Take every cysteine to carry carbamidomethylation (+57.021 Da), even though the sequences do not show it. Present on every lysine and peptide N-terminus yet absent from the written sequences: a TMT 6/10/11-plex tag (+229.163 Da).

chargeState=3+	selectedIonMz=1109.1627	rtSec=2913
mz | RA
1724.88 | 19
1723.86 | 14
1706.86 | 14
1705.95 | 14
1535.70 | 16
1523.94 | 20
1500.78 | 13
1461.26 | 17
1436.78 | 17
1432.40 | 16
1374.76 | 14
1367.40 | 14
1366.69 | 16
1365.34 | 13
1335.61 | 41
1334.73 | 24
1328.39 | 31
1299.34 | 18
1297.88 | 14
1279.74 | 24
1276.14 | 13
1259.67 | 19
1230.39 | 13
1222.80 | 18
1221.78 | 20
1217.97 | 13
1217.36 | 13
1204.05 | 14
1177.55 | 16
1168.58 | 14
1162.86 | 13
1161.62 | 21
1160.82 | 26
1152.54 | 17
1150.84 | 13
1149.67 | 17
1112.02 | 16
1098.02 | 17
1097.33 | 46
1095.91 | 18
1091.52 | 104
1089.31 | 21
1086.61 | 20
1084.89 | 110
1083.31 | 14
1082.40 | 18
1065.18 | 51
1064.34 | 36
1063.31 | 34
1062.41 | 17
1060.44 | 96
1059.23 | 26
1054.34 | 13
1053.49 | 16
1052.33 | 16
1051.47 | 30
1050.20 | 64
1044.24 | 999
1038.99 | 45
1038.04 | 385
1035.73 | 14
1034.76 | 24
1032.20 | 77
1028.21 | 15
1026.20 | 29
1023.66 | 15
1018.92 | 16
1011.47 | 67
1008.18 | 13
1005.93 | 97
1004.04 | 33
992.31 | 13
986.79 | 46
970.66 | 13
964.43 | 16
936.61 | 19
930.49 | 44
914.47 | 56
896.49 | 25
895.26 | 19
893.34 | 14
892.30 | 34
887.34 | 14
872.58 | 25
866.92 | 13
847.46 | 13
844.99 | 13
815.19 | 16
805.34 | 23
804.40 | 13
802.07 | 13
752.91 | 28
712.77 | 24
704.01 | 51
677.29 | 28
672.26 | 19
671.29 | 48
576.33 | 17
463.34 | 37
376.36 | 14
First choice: GLRDSHS(ph)SEEDEAS(ph)SQTDLSQTISK (confidence 30%) or GLRDS(ph)HSSEEDEAS(ph)SQTDLSQTISK (confidence 25%) or GLRDSHSS(ph)EEDEAS(ph)SQTDLSQTISK (confidence 15%) or GLRDSHS(ph)S(ph)EEDEASSQTDLSQTISK (confidence 10%) or other (confidence 20%)
Annotation (top candidate):
ion	m/z
y2	463.34
b4	671.29
b4 13C	672.26
y4	677.29
b11-H3PO4²⁺	712.77
y5	805.34
y6	892.30
y6 13C	893.34
b14-H3PO4²⁺	896.49
b16-H3PO4²⁺	1004.04
y7	1005.93
b8-H3PO4	1051.47
b8-H3PO4 13C	1052.33
b18²⁺	1160.82
y9	1221.78
y9 13C	1222.80

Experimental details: organism=Homo sapiens. Sample details: strain: HEK293T; material: cells; extract: phosphopeptide enrichment (Fe-NTA); fraction: 4. Proteolysis was carried out with trypsin. Data were collected with CID fragmentation on Orbitrap Fusion Lumos. Fragments were measured at unit resolution, so match them within 0.5 m/z.